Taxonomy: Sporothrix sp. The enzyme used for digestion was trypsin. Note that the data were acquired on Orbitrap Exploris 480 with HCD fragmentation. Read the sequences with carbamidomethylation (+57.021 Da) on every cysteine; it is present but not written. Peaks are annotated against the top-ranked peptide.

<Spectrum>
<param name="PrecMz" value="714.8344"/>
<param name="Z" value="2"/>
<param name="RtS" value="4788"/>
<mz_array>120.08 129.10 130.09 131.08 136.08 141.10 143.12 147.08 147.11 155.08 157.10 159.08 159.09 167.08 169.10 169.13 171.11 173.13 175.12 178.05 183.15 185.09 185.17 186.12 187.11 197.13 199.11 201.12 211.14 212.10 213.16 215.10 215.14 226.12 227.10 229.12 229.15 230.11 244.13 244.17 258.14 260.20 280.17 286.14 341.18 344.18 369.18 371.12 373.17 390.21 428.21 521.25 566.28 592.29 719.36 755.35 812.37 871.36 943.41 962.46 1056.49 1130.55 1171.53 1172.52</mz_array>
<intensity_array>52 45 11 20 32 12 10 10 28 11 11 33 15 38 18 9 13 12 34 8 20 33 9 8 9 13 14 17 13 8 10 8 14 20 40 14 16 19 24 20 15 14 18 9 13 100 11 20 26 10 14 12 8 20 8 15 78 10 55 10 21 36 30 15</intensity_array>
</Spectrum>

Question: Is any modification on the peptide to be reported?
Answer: No, none.

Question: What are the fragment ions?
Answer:
812.37	y7
943.41	y8
175.12	y1
159.08	b2
136.08	Imm-Y
1171.53	y10
373.17	b4
1056.49	y9
131.08	a2
592.29	y5
258.14	b3
755.35	y6
521.25	y4
369.18	y6-H2O 2+
390.21	y3

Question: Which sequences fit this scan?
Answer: SAVDLMGYAMSQR 99%

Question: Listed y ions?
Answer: y1, y3, y4, y5, y6, y7, y8, y9 and y10.

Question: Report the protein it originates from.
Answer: propanoyl-CoA C-acyltransferase (SEUCBS140593_006572, A0ABP0C6C9, Sporothrix eucalyptigena), residues 262 to 274.